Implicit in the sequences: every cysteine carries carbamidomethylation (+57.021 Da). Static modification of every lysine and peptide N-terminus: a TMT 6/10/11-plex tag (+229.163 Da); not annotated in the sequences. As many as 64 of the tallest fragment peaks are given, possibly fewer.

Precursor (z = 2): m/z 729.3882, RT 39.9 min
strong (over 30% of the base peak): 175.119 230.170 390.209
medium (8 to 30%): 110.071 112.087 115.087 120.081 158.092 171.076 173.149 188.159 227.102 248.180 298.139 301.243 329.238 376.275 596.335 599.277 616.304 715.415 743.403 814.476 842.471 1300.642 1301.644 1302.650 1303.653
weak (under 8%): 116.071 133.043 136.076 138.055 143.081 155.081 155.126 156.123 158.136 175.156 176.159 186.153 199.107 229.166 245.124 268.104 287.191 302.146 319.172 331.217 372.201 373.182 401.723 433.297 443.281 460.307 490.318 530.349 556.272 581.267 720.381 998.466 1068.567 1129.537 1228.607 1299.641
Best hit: VNH(ox)FVPEAGSR
ID confidence: strong, 90%
Next best: -
Modifications: oxidation on H3; Molecular formula: C61[13C]4H101N18[15N]O19; Error: -0.5 ppm; Matched intensity: 67%; Bonds covered: 8 of 10; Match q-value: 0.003; Neutral mass: 1456.762 Da
Fragment annotation: 230.170 [cleaved tag], 390.209 [y4], 175.119 [y1], 842.471 [b5], 814.476 [a5], 227.102 [int PE], 616.304 [y6], 329.238 [b1], 301.243 [a1], 158.092 [y1-17], 743.403 [b4], 120.081 [imm(F)], 110.071 [imm(H)], 596.335 [b3], 112.087 [imm(R-17)], 298.139 [int PEA], 599.277 [y6-17], 199.107 [int PE-28], 245.124 [y2-17], 1129.537 [y10], 373.182 [y4-17], 302.146 [y3-17], 443.281 [b2], 1068.567 [b7], 998.466 [y9-17], 556.272 [y10-18^2], 268.104 [int NH(ox)], 720.381 [precursor-18^2], 319.172 [y3], 372.201 [y4-18]

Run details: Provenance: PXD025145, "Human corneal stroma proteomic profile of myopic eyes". Origin (species): Homo sapiens. Lenticule stroma pooled, SDT lysis, FASP trypsin digestion, TMT labelling (6 channels), high-pH reversed-phase fractionation; nano-LC C18, Q Exactive positive mode, data-dependent top-10 HCD. Sample details: run type: fraction series; material: corneal stroma tissue (surgical lenticule); clinical group: myopia; tmt channels: low myopia (3 pools) and high myopia (3 pools); fraction: fraction 8. Proteolytic enzyme: trypsin. Run on Q Exactive, fragmented with HCD.